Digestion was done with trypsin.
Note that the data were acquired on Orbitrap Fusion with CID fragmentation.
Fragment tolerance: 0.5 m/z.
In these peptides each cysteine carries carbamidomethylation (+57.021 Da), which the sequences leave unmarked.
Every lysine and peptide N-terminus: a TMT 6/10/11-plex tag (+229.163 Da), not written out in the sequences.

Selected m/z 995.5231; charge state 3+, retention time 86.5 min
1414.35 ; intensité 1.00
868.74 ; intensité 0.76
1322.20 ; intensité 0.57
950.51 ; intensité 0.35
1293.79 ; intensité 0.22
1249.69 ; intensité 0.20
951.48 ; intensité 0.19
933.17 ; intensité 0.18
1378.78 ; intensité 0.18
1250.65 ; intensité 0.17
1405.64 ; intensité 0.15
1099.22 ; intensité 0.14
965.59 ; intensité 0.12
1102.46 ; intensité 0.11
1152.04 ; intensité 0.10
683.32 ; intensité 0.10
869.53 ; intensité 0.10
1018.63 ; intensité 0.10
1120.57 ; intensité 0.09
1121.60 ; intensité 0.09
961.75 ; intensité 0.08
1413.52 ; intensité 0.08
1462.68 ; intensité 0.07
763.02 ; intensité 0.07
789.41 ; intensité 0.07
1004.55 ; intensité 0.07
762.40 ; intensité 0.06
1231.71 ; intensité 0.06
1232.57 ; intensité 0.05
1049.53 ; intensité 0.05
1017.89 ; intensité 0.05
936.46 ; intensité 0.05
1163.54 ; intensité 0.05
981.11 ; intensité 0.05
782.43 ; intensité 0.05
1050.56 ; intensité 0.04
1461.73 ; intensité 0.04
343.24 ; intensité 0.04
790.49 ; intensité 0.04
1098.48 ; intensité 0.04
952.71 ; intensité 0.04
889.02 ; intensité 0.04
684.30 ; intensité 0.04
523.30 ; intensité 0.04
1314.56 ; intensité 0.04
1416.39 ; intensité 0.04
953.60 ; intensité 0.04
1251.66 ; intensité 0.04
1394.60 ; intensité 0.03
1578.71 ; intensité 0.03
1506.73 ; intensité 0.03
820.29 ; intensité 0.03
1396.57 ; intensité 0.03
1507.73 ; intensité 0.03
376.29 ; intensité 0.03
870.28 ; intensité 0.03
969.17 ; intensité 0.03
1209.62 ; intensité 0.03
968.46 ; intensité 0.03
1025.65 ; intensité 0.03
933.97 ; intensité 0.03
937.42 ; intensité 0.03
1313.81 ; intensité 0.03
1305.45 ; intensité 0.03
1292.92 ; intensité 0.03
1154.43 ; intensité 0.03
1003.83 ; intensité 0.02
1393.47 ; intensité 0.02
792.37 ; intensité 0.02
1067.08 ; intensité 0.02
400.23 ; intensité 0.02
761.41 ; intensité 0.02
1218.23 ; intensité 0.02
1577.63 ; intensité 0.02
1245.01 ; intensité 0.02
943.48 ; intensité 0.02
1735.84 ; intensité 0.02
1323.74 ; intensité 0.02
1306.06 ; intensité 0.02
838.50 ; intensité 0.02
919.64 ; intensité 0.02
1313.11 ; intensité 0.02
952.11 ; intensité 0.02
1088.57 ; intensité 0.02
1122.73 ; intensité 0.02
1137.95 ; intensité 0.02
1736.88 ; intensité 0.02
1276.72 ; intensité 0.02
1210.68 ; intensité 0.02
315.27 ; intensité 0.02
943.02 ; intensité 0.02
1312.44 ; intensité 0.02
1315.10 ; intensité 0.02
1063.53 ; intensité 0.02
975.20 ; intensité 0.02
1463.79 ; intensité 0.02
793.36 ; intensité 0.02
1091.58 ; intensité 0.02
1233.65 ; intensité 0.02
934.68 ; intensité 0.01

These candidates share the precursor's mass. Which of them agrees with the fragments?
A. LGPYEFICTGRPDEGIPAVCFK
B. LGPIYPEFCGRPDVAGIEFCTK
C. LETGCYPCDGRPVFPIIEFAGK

A, that is, LGPYEFICTGRPDEGIPAVCFK. Matches among the b and y ions: 30 for A, 10 for B and 11 for C.

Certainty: 99%
Ion assignments:
- 376.29: y1
- 523.30: y2
- 683.32: y3
- 782.43: y4
- 950.51: y6
- 1120.57: y8
- 1249.69: y9
- 1461.73: y11
- 968.46: y15 2+
- 1098.48: y17 2+
- 343.24: b1
- 400.23: b2
- 789.41: b5
- 936.46: b6
- 1049.53: b7
- 1209.62: b8
- 762.40: b11 2+
- 1735.84: b13
- 868.74: b13 2+
- 933.17: b14 2+
- 1152.04: b19 2+
- 1506.73: b11-NH3
- 761.41: a5
- 1102.46: b18 2+ or y8-H2O
- 684.30: y3 13C
- 790.49: b5 13C
- 937.42: b6 13C
- 951.48: y6 13C
- 1210.68: b8 13C
- 1250.65: y9 13C
- 1507.73: b11-NH3 13C
- 1736.88: b13 13C